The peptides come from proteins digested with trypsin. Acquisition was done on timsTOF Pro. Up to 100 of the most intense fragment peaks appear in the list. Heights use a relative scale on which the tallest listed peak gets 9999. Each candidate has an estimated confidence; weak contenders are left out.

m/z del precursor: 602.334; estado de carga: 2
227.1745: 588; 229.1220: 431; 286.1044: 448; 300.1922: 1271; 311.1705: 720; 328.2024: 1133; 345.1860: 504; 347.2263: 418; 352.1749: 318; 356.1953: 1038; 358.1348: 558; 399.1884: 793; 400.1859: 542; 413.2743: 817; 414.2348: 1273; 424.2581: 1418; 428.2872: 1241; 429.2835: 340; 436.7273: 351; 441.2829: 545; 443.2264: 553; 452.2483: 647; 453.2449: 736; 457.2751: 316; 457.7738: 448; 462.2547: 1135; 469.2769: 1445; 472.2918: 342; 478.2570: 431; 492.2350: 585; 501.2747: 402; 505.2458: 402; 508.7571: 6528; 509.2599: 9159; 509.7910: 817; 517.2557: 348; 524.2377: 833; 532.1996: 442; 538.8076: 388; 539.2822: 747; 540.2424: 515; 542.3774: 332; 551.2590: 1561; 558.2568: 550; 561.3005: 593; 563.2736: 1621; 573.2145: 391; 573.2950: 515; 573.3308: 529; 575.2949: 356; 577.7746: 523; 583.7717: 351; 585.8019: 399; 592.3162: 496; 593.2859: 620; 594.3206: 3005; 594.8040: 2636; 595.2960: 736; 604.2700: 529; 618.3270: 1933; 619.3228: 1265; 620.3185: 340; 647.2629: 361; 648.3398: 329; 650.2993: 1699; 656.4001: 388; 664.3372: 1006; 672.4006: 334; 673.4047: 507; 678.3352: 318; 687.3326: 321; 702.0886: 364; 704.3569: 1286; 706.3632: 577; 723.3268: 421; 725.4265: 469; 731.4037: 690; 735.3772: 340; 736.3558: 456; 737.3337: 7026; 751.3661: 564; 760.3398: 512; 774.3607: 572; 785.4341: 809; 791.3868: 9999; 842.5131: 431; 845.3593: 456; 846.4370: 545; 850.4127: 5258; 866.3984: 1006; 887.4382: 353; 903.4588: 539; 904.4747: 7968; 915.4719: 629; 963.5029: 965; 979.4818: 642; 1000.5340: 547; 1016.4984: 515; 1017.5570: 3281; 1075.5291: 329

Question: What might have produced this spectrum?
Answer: SVILSNQDSLK, high, 99%

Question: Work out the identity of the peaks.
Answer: y3 +SLK (347.2263) | y4 +D (462.2547) | y6 +NQ (704.3569) | y7 +S (791.3868) | y8 +L (904.4747) | y9 +I (1017.5570) | b3 +SVI (300.1922) | b4 +L (413.2743) | y6-NH3 (687.3326) | y7-NH3 (774.3607) | y8-NH3 (887.4382) | y9-NH3 (1000.5340) | internal NQD (358.1348) | internal LSNQ (443.2264)
Further peaks fit a co-eluting peptide: GANLLSSAEDTK, charge 2, m/z 603.30; its peaks: b4 (356.1953) | b5 (469.2769) | y6 (650.2993) | y7 (737.3337) | y8 (850.4127) | y9 (963.5029)